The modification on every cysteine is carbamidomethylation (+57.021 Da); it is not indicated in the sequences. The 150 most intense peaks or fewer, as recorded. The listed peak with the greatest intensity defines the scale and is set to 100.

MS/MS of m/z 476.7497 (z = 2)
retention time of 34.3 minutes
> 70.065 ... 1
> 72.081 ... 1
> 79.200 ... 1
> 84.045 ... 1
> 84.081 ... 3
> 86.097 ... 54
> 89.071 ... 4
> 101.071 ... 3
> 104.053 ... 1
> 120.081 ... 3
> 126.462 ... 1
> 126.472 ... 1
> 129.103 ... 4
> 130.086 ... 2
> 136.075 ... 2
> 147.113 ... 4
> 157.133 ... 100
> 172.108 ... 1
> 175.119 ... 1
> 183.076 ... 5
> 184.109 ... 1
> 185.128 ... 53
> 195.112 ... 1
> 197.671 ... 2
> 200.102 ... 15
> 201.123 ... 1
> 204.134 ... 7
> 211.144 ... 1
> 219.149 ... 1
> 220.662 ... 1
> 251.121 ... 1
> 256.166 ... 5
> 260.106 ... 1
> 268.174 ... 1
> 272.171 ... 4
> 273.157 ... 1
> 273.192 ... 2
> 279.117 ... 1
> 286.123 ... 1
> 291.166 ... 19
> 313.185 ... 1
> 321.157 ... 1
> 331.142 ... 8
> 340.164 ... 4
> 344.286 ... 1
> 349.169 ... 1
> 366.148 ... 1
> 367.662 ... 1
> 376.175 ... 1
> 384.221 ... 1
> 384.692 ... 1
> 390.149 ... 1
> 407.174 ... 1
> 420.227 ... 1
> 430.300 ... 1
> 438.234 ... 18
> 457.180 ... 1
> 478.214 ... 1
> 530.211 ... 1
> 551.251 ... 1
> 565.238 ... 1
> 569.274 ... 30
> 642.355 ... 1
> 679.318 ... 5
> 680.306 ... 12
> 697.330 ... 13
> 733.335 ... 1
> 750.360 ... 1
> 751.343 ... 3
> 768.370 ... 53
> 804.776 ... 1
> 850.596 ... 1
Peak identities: 147.113 y1 +K | 204.134 y2 +G | 291.166 y3 +S | 438.234 y4 +F | 569.274 y5 +M | 697.330 y6 +Q | 349.169 y6²⁺ | 768.370 y7 +A | 384.692 y7²⁺ | 185.128 b2 +AL | 256.166 b3 +A | 384.221 b4 +Q | 129.103 y1-H2O | 130.086 y1-NH3 | 273.157 y3-H2O | 420.227 y4-H2O | 679.318 y6-H2O | 680.306 y6-NH3 | 340.164 y6-H2O²⁺ | 750.360 y7-H2O | 751.343 y7-NH3 | 376.175 y7-NH3²⁺ | 157.133 a2 | 172.108 internal-AQ-CO | 200.102 internal-AQ | 251.121 internal-MF-CO | 260.106 internal-QM | 279.117 internal-MF | 313.185 internal-LAQ | 331.142 internal-AQM | 366.148 internal-MFS | 407.174 internal-QMF | 478.214 internal-AQMF | 84.045 imm Q-NH3 | 84.081 imm K-NH3 | 86.097 imm L/I | 101.071 imm Q | 104.053 imm M | 120.081 imm F
Best match: ALAQMFSGK
Estimated probability: 99%
Runners-up: none
Modifications: none; Theoretical neutral mass: 951.4848 Da; Precursor mass error: +0.1 ppm; Intensity explained: 92%; Backbone bonds with an ion: 7 of 8; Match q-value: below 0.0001; Neutral mass: 951.485 Da; Stretches of unproven order: A1-L2

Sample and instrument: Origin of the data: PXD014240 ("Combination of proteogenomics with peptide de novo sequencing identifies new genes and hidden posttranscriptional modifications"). Species: Sordaria macrospora. Sample conditions: strain: R19027 (wild type); genotype: wild type; genome: PRJNA391581; material: mycelium; time: 7 days; medium: BMM liquid medium; method: trypsin digestion, pH 8. Protease used: trypsin.